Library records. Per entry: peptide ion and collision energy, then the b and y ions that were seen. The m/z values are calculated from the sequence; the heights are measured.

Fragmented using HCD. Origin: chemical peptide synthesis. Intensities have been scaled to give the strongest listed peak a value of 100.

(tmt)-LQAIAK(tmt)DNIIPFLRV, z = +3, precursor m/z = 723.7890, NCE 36
274.187 3 y2+
343.254 35 b1+
387.271 3 y3+
471.313 24 b2+
542.350 35 b3+
599.882 97 b7++
631.393 53 y5+
655.434 16 b4+
656.903 60 b8++
713.445 90 b9++
722.448 11 y10++
726.471 6 b5+
744.477 16 y6+
757.966 13 y11++
769.987 100 b10++
814.508 8 y12++
850.027 19 y13++
857.561 6 y7+
892.048 13 b12++
914.056 29 y14++
948.590 6 b13++
971.604 58 y8+
1086.631 6 y9+

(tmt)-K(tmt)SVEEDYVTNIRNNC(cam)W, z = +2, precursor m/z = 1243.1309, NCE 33
587.428 49 b1+
674.460 13 b2+
704.890 7 b8++
749.315 9 y5+
773.529 15 b3+
862.399 8 y6+
902.571 20 b4+
947.028 17 b12++
1004.049 9 b13++
1031.614 15 b5+
1061.071 12 b14++
1077.489 14 y8+
1141.086 13 b15++
1146.641 100 b6+
1339.621 74 y10+
1408.772 15 b8+
1454.648 12 y11+

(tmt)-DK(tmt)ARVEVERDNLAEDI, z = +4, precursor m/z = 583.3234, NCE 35
132.102 20 y1+
247.129 20 y2+
310.536 3 b4+++
345.197 2 b1+
386.573 5 b6+++
387.250 1 b3++
514.644 2 b9+++
552.986 13 b10+++
591.000 6 b11+++
628.695 9 b12+++
652.374 25 b13+++
693.411 1 b8++
695.388 52 b14+++
733.731 100 b15+++